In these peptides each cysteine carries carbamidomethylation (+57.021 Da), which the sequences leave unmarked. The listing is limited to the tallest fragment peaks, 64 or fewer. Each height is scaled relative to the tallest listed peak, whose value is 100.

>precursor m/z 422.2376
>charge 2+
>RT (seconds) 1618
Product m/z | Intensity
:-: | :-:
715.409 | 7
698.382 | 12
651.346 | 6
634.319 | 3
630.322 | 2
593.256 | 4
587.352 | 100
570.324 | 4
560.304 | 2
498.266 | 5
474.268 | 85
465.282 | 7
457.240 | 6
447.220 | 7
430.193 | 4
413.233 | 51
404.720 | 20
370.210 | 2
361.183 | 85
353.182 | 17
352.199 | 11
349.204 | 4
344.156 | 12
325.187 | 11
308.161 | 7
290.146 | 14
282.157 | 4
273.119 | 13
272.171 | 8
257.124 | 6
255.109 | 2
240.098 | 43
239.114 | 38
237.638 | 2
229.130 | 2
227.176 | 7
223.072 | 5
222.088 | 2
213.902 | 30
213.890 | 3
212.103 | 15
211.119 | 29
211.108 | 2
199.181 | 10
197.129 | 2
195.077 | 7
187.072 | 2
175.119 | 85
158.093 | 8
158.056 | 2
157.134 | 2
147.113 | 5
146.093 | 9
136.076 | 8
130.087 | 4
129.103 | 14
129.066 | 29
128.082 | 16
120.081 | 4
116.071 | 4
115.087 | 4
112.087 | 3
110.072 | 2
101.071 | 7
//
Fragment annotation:
- 175.12: y1
- 290.15: y2
- 361.18: y3
- 474.27: y4
- 237.64: y4²⁺
- 587.35: y5
- 715.41: y6
- 257.12: b2
- 370.21: b3
- 158.09: y1-NH3
- 273.12: y2-NH3
- 344.16: y3-NH3
- 457.24: y4-NH3
- 570.32: y5-NH3
- 698.38: y6-NH3
- 349.20: y6-H2O²⁺
- 239.11: b2-H2O
- 240.10: b2-NH3
- 352.20: b3-H2O
- 353.18: b3-NH3
- 465.28: b4-H2O
- 651.35: b6-H2O
- 101.07: a1
- 229.13: a2
- 413.23: p-H2O²⁺
- 187.07: int. AD
- 199.18: int. LL-CO
- 227.18: int. LL
- 112.09: imm R-NH3
Proposed peptide: QQLLADR
Match confidence: 99%
Modifications: none; Elemental formula: C35H62N12O12; Calculated mass: 842.4610 Da; Share of listed intensity explained: 70%; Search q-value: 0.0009; Order not fixed by the main ion series: none

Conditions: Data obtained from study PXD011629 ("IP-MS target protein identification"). Monoclonal antibodies were used to immunoprecipitate their target proteins from cell culture extracts, maize or zebrafish tissue lysates. The specific bands, identified by comparison with a negative antibody control on SDS-PAGE and Western blot, were excised and analysed by LC-MS/MS to identify the antigen. Conditions of this sample: material: SDS-PAGE gel band of immunoprecipitate; treatment: immunoprecipitation with monoclonal antibody; extract: antibody pull-down, in-gel digest. Protein digestion was performed with trypsin. Tandem mass spectra were obtained by HCD.